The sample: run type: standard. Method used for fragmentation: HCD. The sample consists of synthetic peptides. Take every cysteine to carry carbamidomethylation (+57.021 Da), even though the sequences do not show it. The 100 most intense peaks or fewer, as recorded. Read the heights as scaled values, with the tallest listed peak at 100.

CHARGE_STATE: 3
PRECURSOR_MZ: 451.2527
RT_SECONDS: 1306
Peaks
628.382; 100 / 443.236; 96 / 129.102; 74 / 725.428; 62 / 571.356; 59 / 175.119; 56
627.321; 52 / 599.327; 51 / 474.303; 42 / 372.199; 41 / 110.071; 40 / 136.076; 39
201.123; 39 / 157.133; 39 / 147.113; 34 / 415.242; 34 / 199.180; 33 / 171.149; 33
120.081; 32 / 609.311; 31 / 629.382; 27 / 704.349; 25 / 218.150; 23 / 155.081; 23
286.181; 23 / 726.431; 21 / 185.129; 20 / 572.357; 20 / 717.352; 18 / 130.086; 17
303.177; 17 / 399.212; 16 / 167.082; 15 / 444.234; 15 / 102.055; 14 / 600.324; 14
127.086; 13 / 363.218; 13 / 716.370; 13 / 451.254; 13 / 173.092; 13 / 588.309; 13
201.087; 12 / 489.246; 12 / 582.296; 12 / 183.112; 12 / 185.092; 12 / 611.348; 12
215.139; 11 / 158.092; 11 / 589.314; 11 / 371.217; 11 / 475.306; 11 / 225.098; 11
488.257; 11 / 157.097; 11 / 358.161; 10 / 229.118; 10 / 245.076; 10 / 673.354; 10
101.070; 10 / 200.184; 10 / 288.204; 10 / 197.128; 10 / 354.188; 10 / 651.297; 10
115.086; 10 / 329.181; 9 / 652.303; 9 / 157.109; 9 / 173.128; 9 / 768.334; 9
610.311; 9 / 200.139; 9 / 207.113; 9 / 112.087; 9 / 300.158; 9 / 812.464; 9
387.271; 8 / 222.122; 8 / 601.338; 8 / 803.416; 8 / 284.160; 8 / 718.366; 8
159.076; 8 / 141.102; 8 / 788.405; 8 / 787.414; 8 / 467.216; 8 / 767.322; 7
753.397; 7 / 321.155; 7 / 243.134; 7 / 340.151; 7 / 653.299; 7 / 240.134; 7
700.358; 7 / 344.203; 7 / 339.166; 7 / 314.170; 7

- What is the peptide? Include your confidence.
  RNTAPSPGPSVIR
Probability correct: 99%

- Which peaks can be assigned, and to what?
  175.119 y1 | 288.204 y2 | 387.271 y3 | 474.303 y4 | 571.356 y5 | 286.181 y5^2+ | 628.382 y6 | 725.428 y7 | 363.218 y7^2+ | 812.464 y8 | 372.199 b3 | 443.236 b4 | 222.122 b4^2+ | 627.321 b6 | 157.109 y1-H2O | 158.092 y1-NH3 | 611.348 y6-NH3 | 354.188 b3-H2O | 609.311 b6-H2O | 344.203 a3 | 415.242 a4 | 599.327 a6 | 451.254 parent^3+ | 284.160 int PSV | 339.166 int PSPG | 112.087 imm R-NH3 | 475.306 y4 M+1 | 572.357 y5 M+1 | 610.311 b6-H2O M+1 | 629.382 y6 M+1 | 726.431 y7 M+1

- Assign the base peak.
  At m/z 628.382: y6, corresponding to the last 6 residues (GPSVIR), charge 1+.

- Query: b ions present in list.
  b3, b4 and b6.

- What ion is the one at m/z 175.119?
  m/z 175.119 = y1; the last residue (R), charge 1+.

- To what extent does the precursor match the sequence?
  m/z (calc) = 451.2529; error = -0.4 ppm.